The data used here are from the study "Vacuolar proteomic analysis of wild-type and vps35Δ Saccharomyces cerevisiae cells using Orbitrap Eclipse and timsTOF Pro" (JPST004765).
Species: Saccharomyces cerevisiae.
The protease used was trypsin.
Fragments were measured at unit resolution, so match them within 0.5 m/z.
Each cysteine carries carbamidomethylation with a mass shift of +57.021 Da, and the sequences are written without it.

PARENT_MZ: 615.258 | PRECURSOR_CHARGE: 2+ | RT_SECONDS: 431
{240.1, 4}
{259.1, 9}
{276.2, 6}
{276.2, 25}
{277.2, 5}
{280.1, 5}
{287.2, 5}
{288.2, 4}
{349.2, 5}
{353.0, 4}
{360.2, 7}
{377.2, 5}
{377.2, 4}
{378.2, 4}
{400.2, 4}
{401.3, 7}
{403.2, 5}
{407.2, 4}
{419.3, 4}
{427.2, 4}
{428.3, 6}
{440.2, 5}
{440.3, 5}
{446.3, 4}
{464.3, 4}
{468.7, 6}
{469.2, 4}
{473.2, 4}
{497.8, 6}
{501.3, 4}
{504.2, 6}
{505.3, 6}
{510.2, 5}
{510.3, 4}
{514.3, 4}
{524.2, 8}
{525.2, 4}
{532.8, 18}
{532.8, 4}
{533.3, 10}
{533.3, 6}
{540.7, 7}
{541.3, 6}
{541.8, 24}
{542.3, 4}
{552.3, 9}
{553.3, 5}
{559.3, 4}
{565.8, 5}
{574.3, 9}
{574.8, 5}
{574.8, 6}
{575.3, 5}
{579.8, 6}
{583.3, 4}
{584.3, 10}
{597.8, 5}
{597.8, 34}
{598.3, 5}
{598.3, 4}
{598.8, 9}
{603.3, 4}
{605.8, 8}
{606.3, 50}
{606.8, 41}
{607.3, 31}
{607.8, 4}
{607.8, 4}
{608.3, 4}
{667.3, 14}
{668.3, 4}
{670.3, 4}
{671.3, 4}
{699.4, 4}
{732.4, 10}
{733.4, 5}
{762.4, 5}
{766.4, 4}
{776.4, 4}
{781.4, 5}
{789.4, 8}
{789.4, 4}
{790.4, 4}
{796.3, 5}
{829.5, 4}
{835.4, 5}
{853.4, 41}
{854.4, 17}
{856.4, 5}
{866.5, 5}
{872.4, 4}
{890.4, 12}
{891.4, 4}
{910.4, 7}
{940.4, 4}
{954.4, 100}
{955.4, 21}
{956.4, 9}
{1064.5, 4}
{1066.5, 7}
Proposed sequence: FQTGEDRETM[+15.9949]
Confidence: 99%
PTMs: oxidation on M10
Matched intensity: 41%
Observed mass: 1228.501 Da
Fragment ions: 954.4: y8 | 606.3: precursor-H2O(2+) | 853.4: y7 | 276.2: b2 | 541.8: y9(2+) | 955.4: y8 M+1 | 532.8: b9(2+) or y9-H2O(2+) | 854.4: y7 M+1 | 667.3: y5 | 259.1: b2-NH3 | 552.3: y4 | 360.2: b3-NH3 | 835.4: y7-H2O | 349.2: a3 | 796.3: y6 | 377.2: b3 | 668.3: y5 M+1